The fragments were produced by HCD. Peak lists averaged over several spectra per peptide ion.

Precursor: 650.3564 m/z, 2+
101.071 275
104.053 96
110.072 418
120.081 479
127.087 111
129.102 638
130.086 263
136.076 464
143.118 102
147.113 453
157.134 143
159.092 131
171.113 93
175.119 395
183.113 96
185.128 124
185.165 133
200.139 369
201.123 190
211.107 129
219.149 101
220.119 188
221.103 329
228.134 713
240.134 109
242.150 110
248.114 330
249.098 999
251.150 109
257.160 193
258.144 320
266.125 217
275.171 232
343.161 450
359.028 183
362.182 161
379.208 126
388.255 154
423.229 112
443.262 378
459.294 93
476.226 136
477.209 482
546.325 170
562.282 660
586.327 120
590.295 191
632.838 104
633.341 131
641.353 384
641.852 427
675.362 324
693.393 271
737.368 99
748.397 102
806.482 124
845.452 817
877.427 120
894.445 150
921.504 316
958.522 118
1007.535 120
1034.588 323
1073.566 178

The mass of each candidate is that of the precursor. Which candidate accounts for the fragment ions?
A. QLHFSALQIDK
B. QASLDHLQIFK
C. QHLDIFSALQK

C, peptide QHLDIFSALQK.

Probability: 0.99
Identified fragments: y(1) (147.113); y(2) (275.171); y(3) (388.255); y(4) (459.294); y(5) (546.325); y(6) (693.393); y(7) (806.482); y(8) (921.504); y(9) (1034.588); y(10) 2+ (586.327); b(2) (266.125); b(3) (379.208); y(1)-H2O (129.102); y(1)-NH3 (130.086); y(2)-H2O (257.160); y(2)-NH3 (258.144); b(2)-H2O (248.114); b(2)-NH3 (249.098); b(3)-NH3 (362.182); b(4)-H2O (476.226); b(4)-NH3 (477.209); b(5)-NH3 (590.295); b(6)-NH3 (737.368); b(8)-H2O (894.445); b(9)-H2O (1007.535); a(1) (101.071); parent-H2O 2+ (641.353); int(AL-CO) (157.134); int(AL) (185.128); int(LQ) (242.150); int(HL) (251.150); H immonium (110.072); F immonium (120.081); parent-H2O 2+ isotope (641.852)